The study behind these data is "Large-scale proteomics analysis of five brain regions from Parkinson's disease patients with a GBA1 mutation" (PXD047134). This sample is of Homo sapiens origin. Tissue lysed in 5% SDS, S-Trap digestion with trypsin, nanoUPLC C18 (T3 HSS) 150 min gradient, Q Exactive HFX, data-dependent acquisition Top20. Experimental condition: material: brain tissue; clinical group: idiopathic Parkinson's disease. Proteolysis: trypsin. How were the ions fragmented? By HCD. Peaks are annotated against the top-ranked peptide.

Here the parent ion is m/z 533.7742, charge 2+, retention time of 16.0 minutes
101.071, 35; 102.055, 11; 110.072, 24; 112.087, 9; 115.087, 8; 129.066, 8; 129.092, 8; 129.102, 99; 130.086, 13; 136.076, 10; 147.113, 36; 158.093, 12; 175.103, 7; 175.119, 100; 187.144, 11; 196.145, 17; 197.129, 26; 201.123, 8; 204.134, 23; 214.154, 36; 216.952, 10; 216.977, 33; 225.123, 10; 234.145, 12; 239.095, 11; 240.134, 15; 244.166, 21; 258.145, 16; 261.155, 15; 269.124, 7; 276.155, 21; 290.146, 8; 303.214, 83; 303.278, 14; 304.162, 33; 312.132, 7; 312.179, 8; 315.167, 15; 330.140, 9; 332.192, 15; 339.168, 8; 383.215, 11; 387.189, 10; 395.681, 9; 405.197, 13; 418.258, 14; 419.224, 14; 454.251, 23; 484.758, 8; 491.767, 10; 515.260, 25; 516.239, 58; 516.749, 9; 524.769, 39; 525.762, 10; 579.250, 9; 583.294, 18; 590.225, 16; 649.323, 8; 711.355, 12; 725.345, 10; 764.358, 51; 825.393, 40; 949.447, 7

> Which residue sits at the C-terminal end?
Arginine [R].

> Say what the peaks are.
ion	m/z
a1	101.071
immonium E	102.055
immonium H	110.072
immonium R-NH3	112.087
y1-NH3	158.093
y1	175.119
a2	214.154
b2-NH3	225.123
y2	312.179
b3-NH3	339.168
y3	383.215
y4	454.251
precursor-H2O++	524.769
y5	583.294
y6	711.355
y7	825.393

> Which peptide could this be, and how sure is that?
1. QINQEAAHR, probability 99%